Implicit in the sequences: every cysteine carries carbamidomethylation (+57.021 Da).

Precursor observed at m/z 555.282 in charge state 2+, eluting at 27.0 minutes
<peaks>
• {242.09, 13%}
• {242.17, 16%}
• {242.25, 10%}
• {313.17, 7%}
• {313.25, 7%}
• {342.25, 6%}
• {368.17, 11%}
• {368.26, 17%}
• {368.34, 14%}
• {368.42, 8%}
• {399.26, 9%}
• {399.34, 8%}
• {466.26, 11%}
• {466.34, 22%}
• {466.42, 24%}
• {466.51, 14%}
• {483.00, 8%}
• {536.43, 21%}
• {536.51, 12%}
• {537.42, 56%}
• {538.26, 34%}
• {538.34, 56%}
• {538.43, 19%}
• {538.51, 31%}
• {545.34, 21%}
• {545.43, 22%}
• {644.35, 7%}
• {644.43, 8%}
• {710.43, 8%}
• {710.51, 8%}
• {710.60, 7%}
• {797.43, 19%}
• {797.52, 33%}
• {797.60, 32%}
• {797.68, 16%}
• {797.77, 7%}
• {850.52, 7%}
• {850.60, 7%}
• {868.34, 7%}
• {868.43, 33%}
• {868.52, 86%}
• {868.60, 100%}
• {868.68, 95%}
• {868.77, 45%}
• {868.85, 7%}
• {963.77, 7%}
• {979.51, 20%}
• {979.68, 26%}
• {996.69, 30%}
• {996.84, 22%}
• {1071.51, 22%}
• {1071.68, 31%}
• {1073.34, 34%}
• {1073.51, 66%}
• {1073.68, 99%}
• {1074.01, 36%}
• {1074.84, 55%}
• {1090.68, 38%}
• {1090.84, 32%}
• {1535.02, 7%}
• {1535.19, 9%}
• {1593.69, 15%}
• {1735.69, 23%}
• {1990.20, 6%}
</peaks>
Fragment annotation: y3 at 466.42, y5 at 710.51, y6 at 797.52, y6++ at 399.26, y7 at 868.60, y8 at 996.69, b2 at 242.17, b3 at 313.25, b6 at 644.43, b8 at 963.77, y7-H2O at 850.52, y8-NH3 at 979.68
Hits: {"LQASEDYRK": "90%"}
Modifications: none; Chemical formula: C47H76N14O17; Monoisotopic mass: 1108.5513 Da; Explained intensity: 17%; Bond coverage: 6 of 8; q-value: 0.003; Protein match: Small ribosomal subunit protein uS9 (rpsI, A0AAE2EIW0); Neutral mass: 1108.549 Da; Specificity: one end was not made by the enzyme; Residues whose order the peaks leave open: E5-D6, Y7-R8

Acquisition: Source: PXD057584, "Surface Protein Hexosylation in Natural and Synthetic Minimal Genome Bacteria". The study's record names Mycoplasmoides genitalium G37 and Mycoplasma mycoides subsp. capri str. GM12. Experimental condition: strain: JCVI-Syn3A; material: membrane-enriched cell fraction; genotype: synthetic minimal genome; medium: SP4 medium with 3 mg/mL maltose; time: stationary phase; extract: trypsin/Lys-C digest, C18 cleanup. Digest: trypsin. The instrument used was LTQ Orbitrap Velos Pro. The fragment scans are low resolution (about ±0.5 m/z).